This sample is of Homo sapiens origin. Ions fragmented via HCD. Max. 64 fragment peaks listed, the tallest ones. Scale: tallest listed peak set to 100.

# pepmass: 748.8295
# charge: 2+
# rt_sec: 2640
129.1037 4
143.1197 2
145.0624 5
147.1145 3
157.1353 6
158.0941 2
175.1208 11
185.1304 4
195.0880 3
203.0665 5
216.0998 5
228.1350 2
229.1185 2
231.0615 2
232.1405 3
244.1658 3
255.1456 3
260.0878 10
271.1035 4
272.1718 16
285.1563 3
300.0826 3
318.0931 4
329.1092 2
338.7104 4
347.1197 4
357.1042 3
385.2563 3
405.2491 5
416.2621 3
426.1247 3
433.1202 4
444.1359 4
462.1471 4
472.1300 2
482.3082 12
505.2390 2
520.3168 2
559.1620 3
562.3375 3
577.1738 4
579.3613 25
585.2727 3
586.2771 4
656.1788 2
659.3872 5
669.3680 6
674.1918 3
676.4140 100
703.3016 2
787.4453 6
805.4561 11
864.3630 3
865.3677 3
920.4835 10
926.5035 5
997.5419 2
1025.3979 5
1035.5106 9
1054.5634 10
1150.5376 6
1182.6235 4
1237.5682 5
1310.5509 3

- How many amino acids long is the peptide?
  14 amino acid residues.

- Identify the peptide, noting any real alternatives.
  - SGDSDDDEPPPLPR 0.99

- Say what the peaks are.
  175.1208 [y_1], 272.1718 [y_2], 385.2563 [y_3], 482.3082 [y_4], 579.3613 [y_5], 676.4140 [y_6], 805.4561 [y_7], 920.4835 [y_8], 1035.5106 [y_9], 1150.5376 [y_10], 1237.5682 [y_11], 145.0624 [b_2], 260.0878 [b_3], 347.1197 [b_4], 462.1471 [b_5], 577.1738 [b_6], 158.0941 [y_1-NH3], 255.1456 [y_2-NH3], 562.3375 [y_5-NH3], 659.3872 [y_6-NH3], 787.4453 [y_7-H2O], 329.1092 [b_4-H2O], 444.1359 [b_5-H2O], 559.1620 [b_6-H2O], 674.1918 [b_7-H2O], 203.0665 [internal-DS], 231.0615 [internal-DD], 300.0826 [internal-DSD-H2O], 318.0931 [internal-DSD], 405.2491 [internal-PPPL], 433.1202 [internal-DSDD]

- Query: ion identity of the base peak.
  m/z 676.4140 represents y_6, namely the last 6 residues (PPPLPR), charge 1+.